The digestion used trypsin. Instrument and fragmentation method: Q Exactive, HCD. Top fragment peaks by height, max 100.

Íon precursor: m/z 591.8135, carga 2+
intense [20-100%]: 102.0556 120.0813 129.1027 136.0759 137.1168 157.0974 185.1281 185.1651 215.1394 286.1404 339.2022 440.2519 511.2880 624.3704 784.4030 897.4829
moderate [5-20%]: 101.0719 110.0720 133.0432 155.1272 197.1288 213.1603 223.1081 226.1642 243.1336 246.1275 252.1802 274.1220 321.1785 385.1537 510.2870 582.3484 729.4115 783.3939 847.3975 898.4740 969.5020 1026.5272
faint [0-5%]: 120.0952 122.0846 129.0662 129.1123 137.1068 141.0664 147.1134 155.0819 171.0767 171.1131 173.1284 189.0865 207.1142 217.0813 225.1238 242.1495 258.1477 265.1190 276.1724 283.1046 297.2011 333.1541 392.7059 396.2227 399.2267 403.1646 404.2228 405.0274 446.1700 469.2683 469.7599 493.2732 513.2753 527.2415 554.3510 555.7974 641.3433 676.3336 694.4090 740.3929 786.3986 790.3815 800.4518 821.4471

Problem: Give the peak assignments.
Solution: [(185.1281, "y(1)"), (242.1495, "y(2)"), (339.2022, "y(3)"), (440.2519, "y(4)"), (511.2880, "y(5)"), (624.3704, "y(6)"), (784.4030, "y(7)"), (392.7059, "y(7)^2+"), (897.4829, "y(8)"), (1026.5272, "y(9)"), (157.0974, "b(2)"), (286.1404, "b(3)"), (399.2267, "b(4)"), (225.1238, "y(2)-NH3"), (493.2732, "y(5)-H2O"), (129.1027, "a(2)"), (258.1477, "a(3)"), (155.0819, "int(PG)"), (215.1394, "int(EI-CO)"), (243.1336, "int(EI)"), (246.1275, "int(IC[+57.0215]-CO)"), (274.1220, "int(IC[+57.0215])"), (385.1537, "int(EIC[+57.0215]-H2O)"), (403.1646, "int(EIC[+57.0215])"), (102.0556, "immonium E"), (133.0432, "immonium C(cam)")]

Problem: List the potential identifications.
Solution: GVEIC[+57.0215]IATPGR[+10.0083]
Match probability: 99%
Other candidates: nothing close

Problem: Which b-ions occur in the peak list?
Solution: b2, b3 and b4.

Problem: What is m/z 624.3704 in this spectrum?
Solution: What appears at m/z 624.3704 is y(6), namely the last 6 residues (IATPGR), charge 1+.